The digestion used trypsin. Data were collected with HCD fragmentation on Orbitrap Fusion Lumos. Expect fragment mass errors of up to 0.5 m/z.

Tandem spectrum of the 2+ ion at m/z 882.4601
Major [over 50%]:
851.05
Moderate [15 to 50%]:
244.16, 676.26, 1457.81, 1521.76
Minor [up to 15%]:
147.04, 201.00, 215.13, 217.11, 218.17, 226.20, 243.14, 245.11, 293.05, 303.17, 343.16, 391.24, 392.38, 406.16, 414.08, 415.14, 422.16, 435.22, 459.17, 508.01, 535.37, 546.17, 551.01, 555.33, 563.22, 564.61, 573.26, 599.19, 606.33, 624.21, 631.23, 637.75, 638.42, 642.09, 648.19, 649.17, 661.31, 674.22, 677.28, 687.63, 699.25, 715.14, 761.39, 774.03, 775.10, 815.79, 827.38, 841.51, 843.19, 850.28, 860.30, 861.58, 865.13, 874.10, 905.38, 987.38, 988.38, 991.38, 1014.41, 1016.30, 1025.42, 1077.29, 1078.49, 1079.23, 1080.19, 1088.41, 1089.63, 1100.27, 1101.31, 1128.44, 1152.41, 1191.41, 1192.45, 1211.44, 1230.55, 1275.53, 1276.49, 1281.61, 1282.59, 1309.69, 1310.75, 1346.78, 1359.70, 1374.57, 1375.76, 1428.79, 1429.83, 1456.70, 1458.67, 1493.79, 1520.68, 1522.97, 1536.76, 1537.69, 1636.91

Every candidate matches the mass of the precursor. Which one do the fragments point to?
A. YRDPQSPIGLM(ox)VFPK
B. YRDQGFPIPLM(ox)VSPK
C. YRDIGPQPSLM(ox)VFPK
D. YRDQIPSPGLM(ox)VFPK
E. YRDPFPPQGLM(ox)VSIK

Which one? D, YRDQIPSPGLM(ox)VFPK. Matched b and y ions stand at 10 for A, 6 for B, 10 for C, 15 for D and 3 for E.

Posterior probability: 0.99
Fragment assignments: y2 244.16 | b5 676.26 | y3 391.24 | b7 860.30 | b11^2+ 637.75 | b12^2+ 687.63 | y1 147.04 | y2-H2O 226.20 | b13 1520.68 | b3 435.22 | b4-NH3 546.17 | b2-NH3 303.17 | b4 563.22 | b9 1014.41